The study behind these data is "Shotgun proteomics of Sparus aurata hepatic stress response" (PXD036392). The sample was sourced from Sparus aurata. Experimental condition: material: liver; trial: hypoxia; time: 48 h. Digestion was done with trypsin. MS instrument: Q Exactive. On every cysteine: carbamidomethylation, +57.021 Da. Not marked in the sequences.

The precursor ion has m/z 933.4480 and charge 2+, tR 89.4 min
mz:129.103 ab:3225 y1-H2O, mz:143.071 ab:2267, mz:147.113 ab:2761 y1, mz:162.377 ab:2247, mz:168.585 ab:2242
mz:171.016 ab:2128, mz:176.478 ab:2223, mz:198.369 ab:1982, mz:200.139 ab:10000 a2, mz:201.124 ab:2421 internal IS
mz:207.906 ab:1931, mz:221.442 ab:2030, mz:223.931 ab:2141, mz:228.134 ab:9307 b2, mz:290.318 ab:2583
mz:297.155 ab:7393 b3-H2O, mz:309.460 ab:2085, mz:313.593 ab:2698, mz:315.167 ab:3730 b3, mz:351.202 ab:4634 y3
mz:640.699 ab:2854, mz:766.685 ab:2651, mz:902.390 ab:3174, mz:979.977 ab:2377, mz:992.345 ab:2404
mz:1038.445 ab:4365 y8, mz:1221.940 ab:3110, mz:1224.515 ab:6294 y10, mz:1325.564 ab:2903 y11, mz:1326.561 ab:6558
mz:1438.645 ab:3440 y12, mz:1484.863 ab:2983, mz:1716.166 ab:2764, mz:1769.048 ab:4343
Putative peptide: NISLLTGEHYEEEFGK [very strong, 99%]
Modified residues: none
Molecular formula: C83H124N20O29
Calculated monoisotopic mass: 1864.8843 Da
Precursor mass error: -1.5 ppm
Intensity explained: 50%
From protein: glutathione transferase (gstt1b, A0A671UWT7)
Protein's organism: Sparus aurata
Measured neutral mass: 1864.881 Da